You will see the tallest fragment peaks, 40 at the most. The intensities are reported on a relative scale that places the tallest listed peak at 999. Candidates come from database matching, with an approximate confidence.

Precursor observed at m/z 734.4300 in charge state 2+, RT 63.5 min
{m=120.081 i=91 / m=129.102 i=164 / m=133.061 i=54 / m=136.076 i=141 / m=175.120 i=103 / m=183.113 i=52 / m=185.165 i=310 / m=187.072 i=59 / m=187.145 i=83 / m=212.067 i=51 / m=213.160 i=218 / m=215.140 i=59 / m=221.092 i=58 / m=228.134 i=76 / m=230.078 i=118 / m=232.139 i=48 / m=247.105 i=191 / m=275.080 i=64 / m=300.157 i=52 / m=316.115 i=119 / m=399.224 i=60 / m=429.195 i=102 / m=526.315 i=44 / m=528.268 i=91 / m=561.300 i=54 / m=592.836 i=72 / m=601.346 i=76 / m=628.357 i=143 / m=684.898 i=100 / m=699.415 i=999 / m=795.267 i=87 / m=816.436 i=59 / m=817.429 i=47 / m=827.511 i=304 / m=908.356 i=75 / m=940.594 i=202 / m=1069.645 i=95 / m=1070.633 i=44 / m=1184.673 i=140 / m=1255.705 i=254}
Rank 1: VLADELKPNLSLR
Posterior probability: 0.99
Modifications: none
Molecular formula: C65H114N18O20
Intensity explained: 67%
Bonds covered: 8 of 12
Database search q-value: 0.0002
Source protein: Iron-only hydrogenase,electron-transferring subunit HymB-like (CD630_34060, Q180Q4)
Taxon: Clostridioides difficile
Neutral mass: 1466.845 Da
Order not shown by the fragments: P8-L12
Fragment annotation: 175.120 (y1), 699.415 (y6), 827.511 (y7), 940.594 (y8), 1069.645 (y9), 1184.673 (y10), 592.836 (y10++), 1255.705 (y11), 628.357 (y11++), 684.898 (y12++), 213.160 (b2), 399.224 (b4), 528.268 (b5), 526.315 (y9-H2O++), 185.165 (a2), 187.072 (int AD), 228.134 (int NL), 300.157 (int LAD), 316.115 (int ADE)

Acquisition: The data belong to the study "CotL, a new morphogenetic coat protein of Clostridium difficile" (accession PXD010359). Sample species: Clostridioides difficile 630. The sample: strain: 630; material: spores; extract: total spore proteins, urea 8 M. Digestion was done with trypsin. Data were collected with HCD fragmentation on Q Exactive HF.